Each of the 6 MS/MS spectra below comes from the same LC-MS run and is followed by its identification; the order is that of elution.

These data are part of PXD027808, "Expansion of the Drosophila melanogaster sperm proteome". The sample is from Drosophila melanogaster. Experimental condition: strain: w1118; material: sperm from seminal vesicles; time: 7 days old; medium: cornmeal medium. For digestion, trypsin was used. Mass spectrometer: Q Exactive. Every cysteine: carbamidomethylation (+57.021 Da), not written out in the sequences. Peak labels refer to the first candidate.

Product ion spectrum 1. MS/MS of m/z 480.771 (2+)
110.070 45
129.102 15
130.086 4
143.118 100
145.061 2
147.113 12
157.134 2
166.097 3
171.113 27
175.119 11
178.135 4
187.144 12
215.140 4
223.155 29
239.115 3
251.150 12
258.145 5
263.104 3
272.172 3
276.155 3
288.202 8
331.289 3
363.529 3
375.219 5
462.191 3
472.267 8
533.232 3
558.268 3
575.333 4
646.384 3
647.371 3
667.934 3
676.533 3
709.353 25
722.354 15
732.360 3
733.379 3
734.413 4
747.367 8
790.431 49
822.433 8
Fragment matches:
- a2, 143.118
- y8, 790.431
- b2, 171.113
- y1-H2O, 129.102
- y1, 147.113
- y3, 375.219
- y2-H2O, 258.145
- y1-NH3, 130.086
- y5, 575.333
- y2, 276.155
- int GS, 145.061
Likeliest peptide: GLGSASLVEK
Probability correct: 99%
Share of listed intensity explained: 49%; Cleavages seen: 5 of 9; Species: Drosophila melanogaster; Order not fixed by the main ion series: G1-L2, G3-A5, S6-L7

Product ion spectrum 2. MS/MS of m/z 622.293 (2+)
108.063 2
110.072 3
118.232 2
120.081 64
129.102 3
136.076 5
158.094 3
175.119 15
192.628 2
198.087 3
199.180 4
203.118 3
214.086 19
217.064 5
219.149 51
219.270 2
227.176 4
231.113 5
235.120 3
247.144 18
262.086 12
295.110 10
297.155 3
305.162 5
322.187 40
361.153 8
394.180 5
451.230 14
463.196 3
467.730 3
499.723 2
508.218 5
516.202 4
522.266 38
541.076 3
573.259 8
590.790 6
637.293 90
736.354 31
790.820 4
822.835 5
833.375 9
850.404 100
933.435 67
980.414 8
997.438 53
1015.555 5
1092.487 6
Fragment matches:
- y7, 850.404
- y5, 637.293
- y8-CH4SO, 933.435
- F immonium, 120.081
- y8, 997.438
- a2, 219.149
- y2, 322.187
- y4, 522.266
- y6, 736.354
- b2, 247.144
- y1, 175.119
- y3, 451.230
- int M[+15.9949]N, 262.086
- int FM[+15.9949], 295.110
- y7-NH3, 833.375
- y8-NH3, 980.414
- int M[+15.9949]NV, 361.153
- b3, 394.180
- y2-NH3, 305.162
- b4, 508.218
- y1-NH3, 158.094
Likeliest peptide: VFM[+15.9949]NVDAEFR
Probability correct: 99%
Share of listed intensity explained: 85%; Cleavages seen: 8 of 9; Species: Drosophila melanogaster; Order not fixed by the main ion series: V1-F2

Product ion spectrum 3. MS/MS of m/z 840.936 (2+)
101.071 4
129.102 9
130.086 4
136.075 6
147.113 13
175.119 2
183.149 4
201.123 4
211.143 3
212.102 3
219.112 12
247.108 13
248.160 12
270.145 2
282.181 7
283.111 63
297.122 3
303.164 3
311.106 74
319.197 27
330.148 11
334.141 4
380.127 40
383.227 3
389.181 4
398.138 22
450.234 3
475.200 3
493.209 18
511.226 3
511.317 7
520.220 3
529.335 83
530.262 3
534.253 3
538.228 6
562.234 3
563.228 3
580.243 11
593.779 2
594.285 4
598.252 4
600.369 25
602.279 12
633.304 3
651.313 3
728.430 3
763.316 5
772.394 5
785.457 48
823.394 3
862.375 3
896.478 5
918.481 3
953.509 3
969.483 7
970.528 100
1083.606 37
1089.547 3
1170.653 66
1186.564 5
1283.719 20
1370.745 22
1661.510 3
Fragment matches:
- y10, 970.528
- y5, 529.335
- b2, 311.106
- y12, 1170.653
- a2, 283.111
- y8, 785.457
- b3-H2O, 380.127
- y11, 1083.606
- y3, 319.197
- y6, 600.369
- y14, 1370.745
- b3, 398.138
- y13, 1283.719
- b4-H2O, 493.209
- b2-CH4SO, 247.108
- y1, 147.113
- y2, 248.160
- b5-H2O, 580.243
- y1-H2O, 129.102
- int API, 282.181
- y5-H2O, 511.317
- Y immonium, 136.075
- y9-NH3, 896.478
- b5, 598.252
- int SL, 201.123
- y1-NH3, 130.086
- Q immonium, 101.071
- int PI-CO, 183.149
- b3-CH4SO, 334.141
- y10-NH3, 953.509
- int PIAT, 383.227
- b4, 511.226
- b5-CH4SO, 534.253
- y7, 728.430
- int PI, 211.143
Likeliest peptide: M[+15.9949]YSLSLGQGQAPIATK
Probability correct: 99%
Share of listed intensity explained: 86%; Cleavages seen: 12 of 15; Order not fixed by the main ion series: M1-Y2, G7-Q8, P12-I13

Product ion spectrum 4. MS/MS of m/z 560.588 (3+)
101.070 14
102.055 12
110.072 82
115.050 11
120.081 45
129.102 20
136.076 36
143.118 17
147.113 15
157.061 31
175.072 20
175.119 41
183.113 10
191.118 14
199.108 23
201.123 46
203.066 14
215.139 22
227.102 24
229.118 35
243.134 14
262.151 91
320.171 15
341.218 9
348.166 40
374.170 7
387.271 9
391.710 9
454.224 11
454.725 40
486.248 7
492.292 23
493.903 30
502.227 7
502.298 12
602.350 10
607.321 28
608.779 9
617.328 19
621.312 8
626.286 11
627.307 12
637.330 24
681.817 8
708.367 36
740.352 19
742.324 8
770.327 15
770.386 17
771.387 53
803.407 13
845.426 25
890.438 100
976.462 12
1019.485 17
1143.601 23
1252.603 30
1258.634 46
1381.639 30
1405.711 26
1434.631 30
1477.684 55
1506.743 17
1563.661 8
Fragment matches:
- y2, 262.151
- H immonium, 110.072
- y12, 1477.684
- F immonium, 120.081
- y1, 175.119
- y6, 708.367
- y7, 845.426
- y5, 637.330
- a2, 175.072
- int PEFQMH, 770.327
- b2, 203.066
- Q immonium, 101.070
- y8, 976.462
- E immonium, 102.055
- y11-H2O^2+, 681.817
- int PEFQ, 502.227
- int PEF, 374.170
Likeliest peptide: SDPEFQMHAFIDSR
Probability correct: 99%
Share of listed intensity explained: 33%; Cleavages seen: 7 of 13; Species: Drosophila melanogaster; Order not fixed by the main ion series: S1-D2, P3-Q6, F10-D12

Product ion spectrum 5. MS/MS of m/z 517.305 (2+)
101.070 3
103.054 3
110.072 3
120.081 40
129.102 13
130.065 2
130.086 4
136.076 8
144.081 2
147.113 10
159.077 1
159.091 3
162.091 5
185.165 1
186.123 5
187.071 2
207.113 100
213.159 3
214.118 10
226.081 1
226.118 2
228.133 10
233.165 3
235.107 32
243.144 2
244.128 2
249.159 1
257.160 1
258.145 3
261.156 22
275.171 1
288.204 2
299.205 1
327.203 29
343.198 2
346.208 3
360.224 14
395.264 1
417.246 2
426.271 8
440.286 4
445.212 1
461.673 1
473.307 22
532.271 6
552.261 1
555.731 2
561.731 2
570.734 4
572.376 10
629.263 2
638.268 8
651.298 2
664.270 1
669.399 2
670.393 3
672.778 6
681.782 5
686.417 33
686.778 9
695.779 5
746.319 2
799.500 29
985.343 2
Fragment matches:
- a2, 207.113
- F immonium, 120.081
- y6, 686.417
- b2, 235.107
- int INV, 327.203
- y7, 799.500
- y4, 473.307
- y2, 261.156
- y3, 360.224
- y1-H2O, 129.102
- int NV, 214.118
- y1, 147.113
- int IN, 228.133
- y5, 572.376
- int NVLV, 426.271
- int NV-CO, 186.123
- int INVL, 440.286
- y1-NH3, 130.086
- int VL, 213.159
- y2-NH3, 244.128
- y2-H2O, 243.144
- y6-NH3, 669.399
- y3-NH3, 343.198
- int VL-CO, 185.165
- b4-NH3, 445.212
Likeliest peptide: SFINVLVNK
Probability correct: 99%
Share of listed intensity explained: 78%; Cleavages seen: 7 of 8; Species: Drosophila melanogaster; Order not fixed by the main ion series: S1-F2

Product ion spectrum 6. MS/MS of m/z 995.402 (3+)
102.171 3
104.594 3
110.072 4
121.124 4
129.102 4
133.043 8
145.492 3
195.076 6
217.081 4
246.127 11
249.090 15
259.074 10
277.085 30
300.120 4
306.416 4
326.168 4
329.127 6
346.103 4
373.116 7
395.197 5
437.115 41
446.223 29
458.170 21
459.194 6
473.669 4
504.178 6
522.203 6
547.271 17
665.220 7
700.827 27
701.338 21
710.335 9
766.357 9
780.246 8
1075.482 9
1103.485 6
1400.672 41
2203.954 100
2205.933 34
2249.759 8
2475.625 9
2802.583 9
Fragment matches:
- b3, 437.115
- y12, 1400.672
- b2, 277.085
- y4, 446.223
- y12^2+, 700.827
- int PCAE, 458.170
- y5, 547.271
- a2, 249.090
- b2-H2O, 259.074
- y13^2+, 766.357
- y6, 710.335
- b6, 780.246
- C(cam) immonium, 133.043
- b3-CH4SO, 373.116
- b5, 665.220
- int CIDD, 504.178
- int PCA, 329.127
- int PSD, 300.120
- int ES, 217.081
- int PLD, 326.168
- y1-H2O, 129.102
- H immonium, 110.072
Likeliest peptide: M[+15.9949]ECIDDPCAESEMPLDLDHYTPSDK
Probability correct: 90%
Share of listed intensity explained: 55%; Cleavages seen: 9 of 24; Species: Drosophila melanogaster; Order not fixed by the main ion series: M1-E2, I4-D5, P7-E12, P14-H19, P22-K25